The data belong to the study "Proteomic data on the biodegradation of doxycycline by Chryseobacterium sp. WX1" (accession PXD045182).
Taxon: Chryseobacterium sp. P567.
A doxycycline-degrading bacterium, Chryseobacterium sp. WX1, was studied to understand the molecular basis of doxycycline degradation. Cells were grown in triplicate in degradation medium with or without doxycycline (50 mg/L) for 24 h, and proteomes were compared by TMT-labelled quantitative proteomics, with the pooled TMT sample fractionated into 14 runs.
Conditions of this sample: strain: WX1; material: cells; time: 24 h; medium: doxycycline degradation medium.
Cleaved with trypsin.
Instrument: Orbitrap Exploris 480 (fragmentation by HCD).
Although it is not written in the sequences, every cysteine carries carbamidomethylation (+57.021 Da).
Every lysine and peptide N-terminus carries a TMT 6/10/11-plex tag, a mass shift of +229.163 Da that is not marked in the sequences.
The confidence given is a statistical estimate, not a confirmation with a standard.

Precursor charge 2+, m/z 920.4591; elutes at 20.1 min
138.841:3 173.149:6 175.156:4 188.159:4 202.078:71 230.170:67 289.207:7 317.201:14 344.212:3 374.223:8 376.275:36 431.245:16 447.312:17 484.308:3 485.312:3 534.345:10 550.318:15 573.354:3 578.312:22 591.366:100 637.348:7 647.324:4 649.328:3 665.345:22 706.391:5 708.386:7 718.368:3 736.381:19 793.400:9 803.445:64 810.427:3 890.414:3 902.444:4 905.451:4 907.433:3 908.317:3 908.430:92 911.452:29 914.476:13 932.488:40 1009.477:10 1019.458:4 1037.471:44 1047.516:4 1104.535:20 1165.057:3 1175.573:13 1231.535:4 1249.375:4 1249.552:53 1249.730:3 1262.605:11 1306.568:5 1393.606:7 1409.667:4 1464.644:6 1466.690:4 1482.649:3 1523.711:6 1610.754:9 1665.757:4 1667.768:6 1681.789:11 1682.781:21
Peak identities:
y1: 376.275
y2: 447.312
y3: 534.345
y4: 591.366
y5: 706.391
y6: 803.445
y7: 932.488
y8: 1047.516
y9: 1104.535
y10: 1175.573
y11: 1262.605
y12: 1409.667
y13: 1466.690
y14: 1523.711
b1: 317.201
b2: 374.223
b3: 431.245
b4: 578.312
b5: 665.345
b6: 736.381
b7: 793.400
b8: 908.430
b9: 1037.471
b11: 1249.552
b12: 1306.568
b13: 1393.606
b14: 1464.644
y4-H2O: 573.354
y7-H2O: 914.476
b6-H2O: 718.368
b8-H2O: 890.414
b9-H2O: 1019.458
b11-H2O: 1231.535
a1: 289.207
a4: 550.318
a5: 637.348
a6: 708.386
a9: 1009.477
precursor-H2O²⁺: 911.452
intact tag: 230.170
Putative IDs:
1. SGGFSAGDEPDGSAK [confident]
Molecular formula: C72[13C]8H124N18[15N]2O29 | Theoretical neutral mass: 1838.9052 Da | Cleavages seen: 14 of 14 | Peptide ends: one end was not made by the enzyme | Order taken from the database: none